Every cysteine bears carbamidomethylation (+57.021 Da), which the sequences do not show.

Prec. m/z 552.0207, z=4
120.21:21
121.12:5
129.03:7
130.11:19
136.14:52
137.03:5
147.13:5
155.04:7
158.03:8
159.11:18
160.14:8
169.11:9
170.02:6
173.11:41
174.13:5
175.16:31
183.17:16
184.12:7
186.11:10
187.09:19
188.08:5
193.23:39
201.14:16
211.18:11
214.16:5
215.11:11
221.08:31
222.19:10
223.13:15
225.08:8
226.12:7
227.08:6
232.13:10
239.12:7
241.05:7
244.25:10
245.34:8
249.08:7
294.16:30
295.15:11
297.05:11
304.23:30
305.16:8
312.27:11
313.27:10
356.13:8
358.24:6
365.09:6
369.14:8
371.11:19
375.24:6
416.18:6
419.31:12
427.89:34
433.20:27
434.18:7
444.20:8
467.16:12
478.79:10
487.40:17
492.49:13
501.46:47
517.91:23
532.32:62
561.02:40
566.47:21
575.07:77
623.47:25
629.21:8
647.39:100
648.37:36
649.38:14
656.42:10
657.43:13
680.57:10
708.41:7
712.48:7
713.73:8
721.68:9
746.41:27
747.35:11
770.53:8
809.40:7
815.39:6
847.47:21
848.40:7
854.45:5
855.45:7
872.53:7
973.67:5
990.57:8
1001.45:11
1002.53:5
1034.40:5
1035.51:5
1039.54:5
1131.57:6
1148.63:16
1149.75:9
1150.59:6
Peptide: NPKDHFDFFPLTVDVEER
Conf.: 99%
PTMs: none; Elemental formula: C101H145N25O31; Theoretical neutral mass: 2204.0538 Da; Mass error: -0.1 ppm; Cleavages seen: 11 of 17; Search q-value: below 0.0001; Taxon: Mycolicibacterium smegmatis; Precursor neutral mass: 2204.054 Da; Order not shown by the fragments: N1-D7
Matched peaks: 175.16 = y(1), 304.23 = y(2), 433.20 = y(3), 532.32 = y(4), 647.39 = y(5), 746.41 = y(6), 847.47 = y(7), 854.45 = b(7), 427.89 = b(7) 2+, 1001.45 = b(8), 501.46 = b(8) 2+, 1148.63 = b(9), 575.07 = b(9) 2+, 623.47 = b(10) 2+, 1039.54 = y(9)-H2O, 1131.57 = b(9)-NH3, 312.27 = a(3), 120.21 = imm(F), 434.18 = y(3) M+1, 648.37 = y(5) M+1, 747.35 = y(6) M+1, 848.40 = y(7) M+1, 1002.53 = b(8) M+1, 1149.75 = b(9) M+1

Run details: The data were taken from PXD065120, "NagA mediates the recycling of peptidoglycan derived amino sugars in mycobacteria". Source organism: Mycolicibacterium smegmatis. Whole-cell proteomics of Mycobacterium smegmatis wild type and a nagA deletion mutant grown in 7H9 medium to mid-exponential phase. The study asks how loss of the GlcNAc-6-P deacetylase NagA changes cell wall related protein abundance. Conditions of this sample: material: whole cells; medium: Middlebrook 7H9; time: mid-exponential phase (OD600 0.8); genotype: wild type. Enzymatic digestion was performed using trypsin. The mass spectrometer used for acquisition was Orbitrap Fusion. Fragment tolerance: 0.5 m/z.